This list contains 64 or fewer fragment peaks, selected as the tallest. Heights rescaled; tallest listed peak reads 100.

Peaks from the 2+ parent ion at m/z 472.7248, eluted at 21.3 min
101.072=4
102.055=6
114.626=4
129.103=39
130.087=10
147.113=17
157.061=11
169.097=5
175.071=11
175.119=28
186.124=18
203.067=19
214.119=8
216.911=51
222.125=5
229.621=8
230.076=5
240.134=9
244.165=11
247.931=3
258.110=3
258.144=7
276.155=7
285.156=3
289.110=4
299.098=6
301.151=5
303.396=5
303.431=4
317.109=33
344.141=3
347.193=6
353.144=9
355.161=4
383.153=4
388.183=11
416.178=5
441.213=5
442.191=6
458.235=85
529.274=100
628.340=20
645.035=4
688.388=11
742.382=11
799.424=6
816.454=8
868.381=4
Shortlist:
1. SDNVAPADR 99%
Mods: none; Calculated mass: 943.4359 Da; Matched intensity: 61%; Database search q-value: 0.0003; Observed mass: 943.435 Da
Fragment assignments: 529.274 -> y5, 458.235 -> y4, 317.109 -> b3, 175.119 -> y1, 628.340 -> y6, 203.067 -> b2, 186.124 -> internal-NV-CO, 742.382 -> y7, 175.071 -> a2, 388.183 -> a4, 240.134 -> internal-APA, 214.119 -> internal-NV, 229.621 -> y4++, 299.098 -> b3-H2O, 416.178 -> b4, 441.213 -> y4-NH3, 169.097 -> internal-AP, 230.076 -> internal-DN, 355.161 -> internal-APAD, 285.156 -> internal-NVA

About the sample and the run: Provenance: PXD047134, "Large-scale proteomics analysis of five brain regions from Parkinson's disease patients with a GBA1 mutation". The sample was sourced from Homo sapiens. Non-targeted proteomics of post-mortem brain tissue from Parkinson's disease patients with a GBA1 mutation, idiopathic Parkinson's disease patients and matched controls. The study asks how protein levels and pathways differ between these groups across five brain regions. Tissue lysed in 5% SDS, S-Trap digestion with trypsin, nanoUPLC C18 (T3 HSS) 150 min gradient, Q Exactive HFX, data-dependent acquisition Top20. Recorded for this sample: material: brain tissue; clinical group: idiopathic Parkinson's disease. Proteins were proteolysed with trypsin. The spectra were recorded with HCD fragmentation.